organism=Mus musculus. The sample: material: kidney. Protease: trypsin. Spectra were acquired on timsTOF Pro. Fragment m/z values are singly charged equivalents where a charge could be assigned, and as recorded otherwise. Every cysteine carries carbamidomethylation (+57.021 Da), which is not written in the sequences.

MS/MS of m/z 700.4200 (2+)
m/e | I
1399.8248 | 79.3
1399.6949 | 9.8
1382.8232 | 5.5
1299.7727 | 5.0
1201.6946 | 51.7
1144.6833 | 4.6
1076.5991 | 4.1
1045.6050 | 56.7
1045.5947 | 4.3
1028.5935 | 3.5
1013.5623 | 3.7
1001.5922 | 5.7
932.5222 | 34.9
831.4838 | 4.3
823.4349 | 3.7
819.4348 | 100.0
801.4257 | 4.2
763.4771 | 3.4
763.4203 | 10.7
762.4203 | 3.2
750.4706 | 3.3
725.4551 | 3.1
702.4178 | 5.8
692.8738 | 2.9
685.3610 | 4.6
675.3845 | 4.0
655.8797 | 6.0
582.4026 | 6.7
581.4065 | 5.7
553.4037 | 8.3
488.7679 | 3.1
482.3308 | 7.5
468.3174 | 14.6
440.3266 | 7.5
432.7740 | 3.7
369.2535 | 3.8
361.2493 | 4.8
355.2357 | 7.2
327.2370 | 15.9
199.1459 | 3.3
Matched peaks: 361.25 y2 +K[hydroxyisobutyryl]K, 675.38 y4 +WQ, 762.42 y5 +S, 819.43 y6 +G, 932.52 y7 +L, 1045.61 y8 +L, 1144.68 y9 +V, 1201.69 y10 +G, 199.15 b2 +VV, 355.24 b4 +GV, 468.32 b5 +L, 581.41 b6 +L, 725.46 b8 +GS, 801.43 y6-H2O, 1028.59 y8-NH3, 440.33 a5, 369.25 internal-VGVL
Candidate: VVGVLLGSWQK[hydroxyisobutyryl]K (85%)
Mass error: +1.4 ppm
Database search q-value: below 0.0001
Organism: Mus musculus
Measured neutral mass: 1398.825 Da